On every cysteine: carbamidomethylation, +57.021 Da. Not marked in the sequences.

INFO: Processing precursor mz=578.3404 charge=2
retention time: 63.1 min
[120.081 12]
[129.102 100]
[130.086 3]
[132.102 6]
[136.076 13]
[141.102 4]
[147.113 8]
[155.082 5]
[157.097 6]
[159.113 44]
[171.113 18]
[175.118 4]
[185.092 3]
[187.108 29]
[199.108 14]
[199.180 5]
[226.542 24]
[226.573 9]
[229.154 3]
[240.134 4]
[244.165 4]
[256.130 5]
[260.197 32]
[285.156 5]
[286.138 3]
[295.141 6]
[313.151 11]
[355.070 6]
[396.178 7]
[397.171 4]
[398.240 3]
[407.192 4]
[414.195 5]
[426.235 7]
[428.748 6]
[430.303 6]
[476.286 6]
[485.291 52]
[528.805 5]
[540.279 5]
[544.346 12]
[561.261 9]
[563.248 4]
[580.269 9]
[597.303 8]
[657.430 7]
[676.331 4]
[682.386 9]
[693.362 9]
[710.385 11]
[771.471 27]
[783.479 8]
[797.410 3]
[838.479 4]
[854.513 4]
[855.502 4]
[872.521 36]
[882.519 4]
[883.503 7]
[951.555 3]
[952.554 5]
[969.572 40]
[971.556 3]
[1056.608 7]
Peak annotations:
y1: 132.102
internal SP-CO: 157.097
a2: 159.113
internal GI: 171.113
internal SP: 185.092
b2: 187.108
internal PT: 199.108
y2: 260.197
internal LNG: 285.156
internal SPT: 286.138
internal PTN-H2O: 295.141
internal PTN: 313.151
internal LNGI: 398.240
internal PTNL: 426.235
y4: 430.303
y9-H2O++: 476.286
y9++: 485.291
y10++: 528.805
internal PTNLN: 540.279
y5: 544.346
internal PTNLNG: 597.303
y6: 657.430
y7: 771.471
y8-H2O: 854.513
y8-NH3: 855.502
y8: 872.521
y9-H2O: 951.555
y9-NH3: 952.554
y9: 969.572
y10: 1056.608
Rank 1: VSPTNLNGIKL
Confidence in the match: near certain
Modified residues: none | Elemental formula: C51H90N14O16 | Calculated mass: 1154.6659 Da | Precursor mass error: +0.3 ppm | Explained intensity: 57% | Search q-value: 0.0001 | Observed mass: 1154.666 Da | Residues whose order the peaks leave open: G8-I9

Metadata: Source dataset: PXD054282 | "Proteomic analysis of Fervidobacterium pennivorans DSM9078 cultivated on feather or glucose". The sample is from Fervidobacterium pennivorans DSM 9078. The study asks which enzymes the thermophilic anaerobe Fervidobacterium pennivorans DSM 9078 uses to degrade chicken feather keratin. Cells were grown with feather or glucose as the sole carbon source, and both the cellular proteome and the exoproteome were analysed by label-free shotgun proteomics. Recorded for this sample: strain: DSM 9078; genome: CP003260. Protease used: trypsin. Note that the instrument was Orbitrap Exploris 480.